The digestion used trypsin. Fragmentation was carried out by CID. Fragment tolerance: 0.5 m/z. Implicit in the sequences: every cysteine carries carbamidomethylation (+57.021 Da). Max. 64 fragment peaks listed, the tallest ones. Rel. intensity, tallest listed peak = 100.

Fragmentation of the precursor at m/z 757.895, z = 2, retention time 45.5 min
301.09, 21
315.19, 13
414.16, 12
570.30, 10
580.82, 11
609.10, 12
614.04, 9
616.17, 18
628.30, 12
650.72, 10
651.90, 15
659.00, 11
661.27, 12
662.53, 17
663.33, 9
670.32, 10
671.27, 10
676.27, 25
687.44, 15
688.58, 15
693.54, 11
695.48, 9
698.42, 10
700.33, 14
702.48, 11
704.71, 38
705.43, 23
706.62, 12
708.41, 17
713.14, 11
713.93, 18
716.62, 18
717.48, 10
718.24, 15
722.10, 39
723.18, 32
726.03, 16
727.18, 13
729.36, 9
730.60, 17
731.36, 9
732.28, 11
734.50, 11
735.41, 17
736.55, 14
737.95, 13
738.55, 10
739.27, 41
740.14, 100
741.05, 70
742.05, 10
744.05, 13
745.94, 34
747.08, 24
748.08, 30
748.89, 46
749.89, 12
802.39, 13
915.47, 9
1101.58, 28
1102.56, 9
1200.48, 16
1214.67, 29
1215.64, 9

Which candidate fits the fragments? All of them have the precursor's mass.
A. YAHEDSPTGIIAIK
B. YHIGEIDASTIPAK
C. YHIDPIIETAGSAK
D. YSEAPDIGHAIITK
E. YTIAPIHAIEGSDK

B, peptide YHIGEIDASTIPAK.

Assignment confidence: very high
Fragment matches:
301.09	b2
315.19	y3
414.16	b3
670.32	y7-NH3
687.44	y7
748.89	precursor-H2O++
802.39	y8
915.47	y9
1101.58	y11
1102.56	y11 isotope
1200.48	b11
1214.67	y12
1215.64	y12 isotope